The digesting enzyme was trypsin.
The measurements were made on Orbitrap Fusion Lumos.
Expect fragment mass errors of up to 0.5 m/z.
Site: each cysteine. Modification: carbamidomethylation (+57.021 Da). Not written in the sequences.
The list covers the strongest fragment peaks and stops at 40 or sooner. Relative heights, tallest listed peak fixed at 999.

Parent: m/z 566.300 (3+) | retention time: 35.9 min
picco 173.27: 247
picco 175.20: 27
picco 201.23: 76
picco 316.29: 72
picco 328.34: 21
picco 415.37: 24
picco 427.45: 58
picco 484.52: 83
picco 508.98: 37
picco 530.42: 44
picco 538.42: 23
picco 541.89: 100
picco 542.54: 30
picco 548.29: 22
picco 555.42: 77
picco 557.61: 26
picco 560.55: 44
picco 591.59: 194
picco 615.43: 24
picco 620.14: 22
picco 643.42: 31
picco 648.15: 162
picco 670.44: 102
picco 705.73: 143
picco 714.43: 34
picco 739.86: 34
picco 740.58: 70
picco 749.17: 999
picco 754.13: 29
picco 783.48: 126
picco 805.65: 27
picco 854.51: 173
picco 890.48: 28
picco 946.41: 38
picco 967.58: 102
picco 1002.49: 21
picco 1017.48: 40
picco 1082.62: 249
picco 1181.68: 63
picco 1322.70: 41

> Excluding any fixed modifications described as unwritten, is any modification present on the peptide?
Negative.

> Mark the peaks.
a2 173.27
y1 175.20
b2 201.23
y8^2 484.52
y4-NH3 538.42
y9^2 541.89
y4 555.42
precursor-H2O^3 560.55
y10^2 591.59
b6 615.43
y11^2 648.15
y5 670.44
y12^2 705.73
y13^2 749.17
y6 783.48
y14^2 805.65
y7 854.51
y8 967.58
y9 1082.62
y10 1181.68

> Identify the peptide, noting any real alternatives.
SLSDLVDLAIDKHDR
Confidence: 0.99

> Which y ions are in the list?
y1, y4, y5, y6, y7, y8, y9, y10, y11, y12, y13 and y14.

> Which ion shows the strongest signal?
The ion observed at m/z 749.17 is y13^2. It represents the last 13 residues (SDLVDLAIDKHDR), charge 2+.

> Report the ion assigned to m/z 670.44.
m/z 670.44: y5, the last 5 residues (DKHDR), charge 1+.

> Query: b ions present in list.
b2 and b6.